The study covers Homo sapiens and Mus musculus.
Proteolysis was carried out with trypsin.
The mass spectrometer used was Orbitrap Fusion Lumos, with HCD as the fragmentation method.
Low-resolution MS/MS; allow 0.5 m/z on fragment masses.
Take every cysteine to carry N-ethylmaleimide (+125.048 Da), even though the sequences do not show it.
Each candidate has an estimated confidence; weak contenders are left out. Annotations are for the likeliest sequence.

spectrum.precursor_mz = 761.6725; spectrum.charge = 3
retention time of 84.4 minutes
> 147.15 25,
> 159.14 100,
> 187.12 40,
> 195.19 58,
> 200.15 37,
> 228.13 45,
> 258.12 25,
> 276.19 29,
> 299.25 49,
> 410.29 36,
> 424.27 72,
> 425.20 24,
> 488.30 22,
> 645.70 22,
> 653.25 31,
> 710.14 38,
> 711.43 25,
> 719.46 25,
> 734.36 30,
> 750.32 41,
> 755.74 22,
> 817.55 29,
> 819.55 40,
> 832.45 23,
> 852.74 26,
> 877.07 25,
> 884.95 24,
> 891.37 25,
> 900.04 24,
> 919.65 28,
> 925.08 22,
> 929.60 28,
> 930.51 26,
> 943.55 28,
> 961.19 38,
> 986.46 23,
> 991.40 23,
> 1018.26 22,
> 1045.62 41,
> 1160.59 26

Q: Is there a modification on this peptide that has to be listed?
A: No reportable modification.

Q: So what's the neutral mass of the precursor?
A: Subtract 1.00728 from the m/z and multiply the result by 3: 2281.996 Da.

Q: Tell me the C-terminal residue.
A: The residue is lysine (K).

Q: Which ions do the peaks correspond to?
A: 147.15 is y1+ +K, 817.55 is y8+, 1045.62 is y9+ +C, 1160.59 is y10+ +D, 195.19 is b2+ +GH, 424.27 is b8++, 755.74 is p-H2O+++

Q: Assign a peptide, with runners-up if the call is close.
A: GHDDLGDHYLDCGDLSNALK
Assignment confidence: 99%

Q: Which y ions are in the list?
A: y1, y8, y9 and y10.

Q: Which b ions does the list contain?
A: b2 and b8.

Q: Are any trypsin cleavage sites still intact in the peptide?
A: There are none.

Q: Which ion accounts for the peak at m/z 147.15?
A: The peak at m/z 147.15 comes from y1+, that is, the last residue (K), charge 1+.